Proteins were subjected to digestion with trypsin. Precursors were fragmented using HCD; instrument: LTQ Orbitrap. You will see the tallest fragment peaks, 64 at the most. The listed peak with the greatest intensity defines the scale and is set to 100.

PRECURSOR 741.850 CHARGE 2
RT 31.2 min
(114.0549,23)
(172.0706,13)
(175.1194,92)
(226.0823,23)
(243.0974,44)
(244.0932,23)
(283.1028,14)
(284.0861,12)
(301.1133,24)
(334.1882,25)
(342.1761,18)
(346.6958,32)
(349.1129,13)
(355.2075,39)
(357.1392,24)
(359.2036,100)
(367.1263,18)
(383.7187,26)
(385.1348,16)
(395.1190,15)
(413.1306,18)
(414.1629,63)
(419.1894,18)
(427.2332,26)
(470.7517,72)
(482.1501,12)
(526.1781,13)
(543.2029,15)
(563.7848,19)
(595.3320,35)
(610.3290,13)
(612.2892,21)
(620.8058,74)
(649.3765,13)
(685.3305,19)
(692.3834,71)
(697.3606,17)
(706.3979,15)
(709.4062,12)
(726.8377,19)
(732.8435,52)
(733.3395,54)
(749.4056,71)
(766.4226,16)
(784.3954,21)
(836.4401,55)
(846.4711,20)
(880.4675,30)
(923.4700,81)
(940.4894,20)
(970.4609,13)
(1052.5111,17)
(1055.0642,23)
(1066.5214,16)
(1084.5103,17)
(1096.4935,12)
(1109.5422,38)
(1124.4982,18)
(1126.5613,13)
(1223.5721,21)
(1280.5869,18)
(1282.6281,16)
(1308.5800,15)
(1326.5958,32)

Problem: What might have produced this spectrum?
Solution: (ac)-AENGESSGPPRPSR (very strong, 99%)

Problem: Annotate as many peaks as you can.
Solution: b1 = 114.0549, NG internal = 172.0706, y1 = 175.1194, EN-H2O internal = 226.0823, b2 = 243.0974, EN internal = 244.0932, ENG-H2O internal = 283.1028, ENG internal = 301.1133, y3-NH3 = 342.1761, b3 = 357.1392, y3 = 359.2036, y7^2+ = 383.7187, b4 = 414.1629, y8^2+ = 427.2332, y9^2+ = 470.7517, b5-NH3 = 526.1781, b5 = 543.2029, y11^2+ = 563.7848, y5-NH3 = 595.3320, y12-NH3^2+ = 612.2892, y12^2+ = 620.8058, y13^2+ = 685.3305, y6-NH3 = 692.3834, y6 = 709.4062, p-H2O^2+ = 732.8435, p-NH3^2+ = 733.3395, y7-NH3 = 749.4056, y7 = 766.4226, y8-NH3 = 836.4401, y9-NH3 = 923.4700, y9 = 940.4894, y10-NH3 = 1052.5111, y11-NH3 = 1109.5422, b11 = 1124.4982, y11 = 1126.5613, y12-NH3 = 1223.5721, a13 = 1280.5869, b13 = 1308.5800